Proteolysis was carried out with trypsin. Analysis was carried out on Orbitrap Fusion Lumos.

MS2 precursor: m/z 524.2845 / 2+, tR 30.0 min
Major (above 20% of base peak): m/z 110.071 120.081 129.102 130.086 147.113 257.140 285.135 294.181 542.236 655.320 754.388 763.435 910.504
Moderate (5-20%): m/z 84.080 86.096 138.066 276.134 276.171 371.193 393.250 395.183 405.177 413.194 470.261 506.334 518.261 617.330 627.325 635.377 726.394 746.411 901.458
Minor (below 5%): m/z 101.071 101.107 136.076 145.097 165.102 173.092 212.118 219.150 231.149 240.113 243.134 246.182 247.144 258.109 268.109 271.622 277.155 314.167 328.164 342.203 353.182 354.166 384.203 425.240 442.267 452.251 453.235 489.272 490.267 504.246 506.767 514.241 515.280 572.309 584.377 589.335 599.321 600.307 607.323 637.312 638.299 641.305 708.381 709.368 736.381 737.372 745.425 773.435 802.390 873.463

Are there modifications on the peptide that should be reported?
No modifications to list.

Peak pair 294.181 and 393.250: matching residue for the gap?
The residue mass of valine (V) is 99.068, which matches the gap of 99.069.

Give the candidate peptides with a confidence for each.
HFQELVFK
How sure: 99%

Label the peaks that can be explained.
147.113 -> y1, 294.181 -> y2, 393.250 -> y3, 506.334 -> y4, 635.377 -> y5, 763.435 -> y6, 910.504 -> y7, 285.135 -> b2, 413.194 -> b3, 542.236 -> b4, 271.622 -> b4^2+, 655.320 -> b5, 328.164 -> b5^2+, 754.388 -> b6, 901.458 -> b7, 129.102 -> y1-H2O, 130.086 -> y1-NH3, 276.171 -> y2-H2O, 277.155 -> y2-NH3, 745.425 -> y6-H2O, 746.411 -> y6-NH3, 395.183 -> b3-H2O, 637.312 -> b5-H2O, 638.299 -> b5-NH3, 736.381 -> b6-H2O, 257.140 -> a2, 514.241 -> a4, 627.325 -> a5, 726.394 -> a6, 873.463 -> a7, 515.280 -> parent-H2O^2+, 219.150 -> internal VF-CO, 243.134 -> internal EL, 247.144 -> internal VF, 258.109 -> internal QE, 276.134 -> internal FQ, 342.203 -> internal ELV, 353.182 -> internal QEL-H2O, 371.193 -> internal QEL, 405.177 -> internal FQE, 470.261 -> internal QELV, 489.272 -> internal ELVF, 518.261 -> internal FQEL, 84.080 -> Imm-K-NH3, 86.096 -> Imm-L/I, 101.071 -> Imm-Q, 101.107 -> Imm-K, 110.071 -> Imm-H, 120.081 -> Imm-F

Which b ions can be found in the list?
b2, b3, b4, b5, b6 and b7.

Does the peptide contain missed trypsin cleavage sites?
Zero missed sites.

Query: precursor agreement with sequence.
The expected m/z is 524.2847, making the error -0.4 ppm.

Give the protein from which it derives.
ParA family protein (CLI71_03715, A0A246EV49), residues 203 to 210; the same sequence is also encoded elsewhere (other genes: 2).